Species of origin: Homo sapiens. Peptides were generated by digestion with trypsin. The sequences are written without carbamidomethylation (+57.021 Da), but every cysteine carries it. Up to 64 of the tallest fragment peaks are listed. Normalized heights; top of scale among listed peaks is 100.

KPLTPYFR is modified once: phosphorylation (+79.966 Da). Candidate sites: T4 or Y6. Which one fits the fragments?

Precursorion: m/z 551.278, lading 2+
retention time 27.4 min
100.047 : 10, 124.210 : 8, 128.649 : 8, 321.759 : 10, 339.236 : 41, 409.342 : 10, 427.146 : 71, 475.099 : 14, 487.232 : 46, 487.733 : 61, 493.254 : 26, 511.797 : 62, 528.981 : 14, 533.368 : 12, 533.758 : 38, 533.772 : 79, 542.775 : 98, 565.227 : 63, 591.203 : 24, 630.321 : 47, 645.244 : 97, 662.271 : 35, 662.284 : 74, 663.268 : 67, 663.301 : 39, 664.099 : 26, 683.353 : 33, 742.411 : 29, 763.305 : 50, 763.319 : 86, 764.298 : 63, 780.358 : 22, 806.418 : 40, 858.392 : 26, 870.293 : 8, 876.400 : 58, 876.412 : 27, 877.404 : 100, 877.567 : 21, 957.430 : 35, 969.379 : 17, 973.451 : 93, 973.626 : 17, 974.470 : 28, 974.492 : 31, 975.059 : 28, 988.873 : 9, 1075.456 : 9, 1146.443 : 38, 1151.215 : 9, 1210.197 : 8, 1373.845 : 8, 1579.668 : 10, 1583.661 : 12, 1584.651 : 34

The modification must be on Y6, not on T4, to fit y3 at 565.227 and y4 at 662.271. The modification is assigned to Y6: KPLTPY(ph)FR.

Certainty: 0.99
Peak annotations: 339.24 b3 | 487.23 y7(2+) | 542.78 precursor-17(2+) | 565.23 y3 | 645.24 y4-17 | 662.27 y4 | 763.32 y5 | 780.36 b6 | 858.39 y6-18 | 876.40 y6 | 973.45 y7